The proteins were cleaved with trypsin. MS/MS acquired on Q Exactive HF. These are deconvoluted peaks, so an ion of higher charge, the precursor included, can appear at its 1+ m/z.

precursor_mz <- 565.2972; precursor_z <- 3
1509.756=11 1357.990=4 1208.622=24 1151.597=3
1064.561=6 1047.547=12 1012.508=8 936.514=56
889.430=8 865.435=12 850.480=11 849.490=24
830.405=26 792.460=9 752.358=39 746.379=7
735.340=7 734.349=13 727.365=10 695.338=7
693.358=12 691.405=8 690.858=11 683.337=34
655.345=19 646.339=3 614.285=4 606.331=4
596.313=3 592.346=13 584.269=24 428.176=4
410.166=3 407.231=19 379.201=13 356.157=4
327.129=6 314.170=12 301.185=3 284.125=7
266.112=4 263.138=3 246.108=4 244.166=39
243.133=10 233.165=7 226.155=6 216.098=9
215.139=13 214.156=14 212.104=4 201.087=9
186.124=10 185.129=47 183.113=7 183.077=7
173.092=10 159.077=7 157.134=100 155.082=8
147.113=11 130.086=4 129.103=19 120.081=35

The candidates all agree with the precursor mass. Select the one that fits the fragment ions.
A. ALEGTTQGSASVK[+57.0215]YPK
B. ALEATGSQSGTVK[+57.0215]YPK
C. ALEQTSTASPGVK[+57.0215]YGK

The peptide is ALEATGSQSGTVK[+57.0215]YPK (B). Matched fragment ions of the b and y series: 11 for A, 16 for B and 8 for C.

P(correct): 90%
Peak assignments: 129.10 (y1-H2O), 130.09 (y1-NH3), 147.11 (y1), 155.08 (internal AT-H2O), 157.13 (a2), 159.08 (internal TG), 173.09 (internal AT), 183.08 (internal EA-H2O), 185.13 (b2), 201.09 (internal EA), 215.14 (internal LE-CO), 216.10 (internal SQ), 226.16 (y2-H2O), 243.13 (internal LE), 244.17 (y2), 246.11 (internal TGS), 314.17 (b3), 407.23 (y3), 592.35 (y4), 596.31 (y11-NH3^2), 646.34 (y12-H2O^2), 655.35 (y12^2), 690.86 (y13^2), 691.41 (y5), 746.38 (y14-H2O^2), 792.46 (y6), 849.49 (y7), 936.51 (y8), 1047.55 (y9-NH3), 1064.56 (y9), 1151.60 (y10), 1208.62 (y11), 1509.76 (y14)